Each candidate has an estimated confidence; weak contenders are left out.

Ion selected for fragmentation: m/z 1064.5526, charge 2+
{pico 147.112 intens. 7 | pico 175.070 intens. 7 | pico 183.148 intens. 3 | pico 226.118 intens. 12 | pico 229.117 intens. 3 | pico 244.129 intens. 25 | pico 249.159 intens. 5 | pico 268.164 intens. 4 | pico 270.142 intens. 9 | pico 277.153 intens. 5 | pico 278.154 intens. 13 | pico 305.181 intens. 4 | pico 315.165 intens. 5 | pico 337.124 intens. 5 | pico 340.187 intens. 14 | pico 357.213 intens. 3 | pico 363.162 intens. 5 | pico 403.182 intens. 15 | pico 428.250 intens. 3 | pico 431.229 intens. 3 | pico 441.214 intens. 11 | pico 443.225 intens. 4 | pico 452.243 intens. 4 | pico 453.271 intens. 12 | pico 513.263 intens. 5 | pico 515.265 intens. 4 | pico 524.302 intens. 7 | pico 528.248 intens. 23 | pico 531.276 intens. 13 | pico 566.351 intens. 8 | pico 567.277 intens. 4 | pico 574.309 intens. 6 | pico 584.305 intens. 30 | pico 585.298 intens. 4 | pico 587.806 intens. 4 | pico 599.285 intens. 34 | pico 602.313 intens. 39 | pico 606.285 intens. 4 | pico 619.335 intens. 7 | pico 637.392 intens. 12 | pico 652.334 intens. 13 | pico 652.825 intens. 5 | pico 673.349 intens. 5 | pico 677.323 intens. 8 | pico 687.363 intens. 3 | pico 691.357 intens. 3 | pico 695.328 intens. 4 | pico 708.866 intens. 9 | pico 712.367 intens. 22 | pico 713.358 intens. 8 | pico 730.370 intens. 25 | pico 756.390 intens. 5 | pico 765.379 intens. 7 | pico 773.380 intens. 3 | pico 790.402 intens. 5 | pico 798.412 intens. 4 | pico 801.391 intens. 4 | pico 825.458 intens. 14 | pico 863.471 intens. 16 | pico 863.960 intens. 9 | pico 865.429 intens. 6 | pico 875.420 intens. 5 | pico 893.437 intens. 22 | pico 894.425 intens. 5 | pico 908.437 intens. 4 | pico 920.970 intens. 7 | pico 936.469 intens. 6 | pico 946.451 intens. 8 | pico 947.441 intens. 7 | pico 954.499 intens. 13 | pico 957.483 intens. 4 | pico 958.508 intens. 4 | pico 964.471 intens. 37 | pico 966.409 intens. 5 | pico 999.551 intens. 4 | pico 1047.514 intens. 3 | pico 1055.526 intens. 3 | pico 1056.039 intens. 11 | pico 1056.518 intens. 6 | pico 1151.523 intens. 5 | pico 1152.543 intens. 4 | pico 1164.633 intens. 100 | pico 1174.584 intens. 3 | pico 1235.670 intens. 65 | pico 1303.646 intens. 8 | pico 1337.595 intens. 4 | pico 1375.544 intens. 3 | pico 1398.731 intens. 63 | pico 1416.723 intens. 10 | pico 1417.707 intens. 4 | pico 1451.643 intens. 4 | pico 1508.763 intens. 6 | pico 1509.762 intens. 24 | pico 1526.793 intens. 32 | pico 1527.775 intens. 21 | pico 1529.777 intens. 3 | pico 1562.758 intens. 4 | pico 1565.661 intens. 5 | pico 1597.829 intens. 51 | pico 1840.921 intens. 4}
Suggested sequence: SSIDKAQYAPIELIASYMK
Probability: 0.99
Intensity explained: 79%
Species: Segatella baroniae
Observed mass: 2127.091 Da
Order not shown by the fragments: P10-I11
Peaks accounted for:
ion	m/z
y1+	147.112
b2+	175.070
int(ID)	229.117
int(DK)	244.129
b3-H2O+	270.142
y2+	278.154
int(DKA)	315.165
int(PIE)	340.187
int(IDK)	357.213
b4+	403.182
int(IDKA)	428.250
y3+	441.214
int(DKAQ)	443.225
int(PIEL)	453.271
b5-H2O+	513.263
y4+	528.248
b5+	531.276
int(PIELI)	566.351
y10-NH3++	574.309
b6-H2O+	584.305
b11++	587.806
y5+	599.285
b6+	602.313
int(PIELIA)	637.392
b12++	652.334
y12-NH3++	691.357
b13++	708.866
y6+	712.367
b7-NH3+	713.358
b7+	730.370
y14-H2O++	790.402
y7+	825.458
y15++	863.471
b8-H2O+	875.420
b8+	893.437
y16++	920.970
y8-H2O+	936.469
b9-H2O+	946.451
b9-NH3+	947.441
y8+	954.499
b9+	964.471
precursor-NH3++	1056.039
y10+	1164.633
y11+	1235.670
b12+	1303.646
y12+	1398.731
b13+	1416.723
y13-H2O+	1508.763
y13-NH3+	1509.762
y13+	1526.793
y14+	1597.829
y16+	1840.921

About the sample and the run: The biological material was derived from Segatella baroniae B14. Experimental condition: strain: B14; material: cells; medium: M2-B. Proteins were subjected to digestion with trypsin. Acquisition: HCD on Q Exactive HF.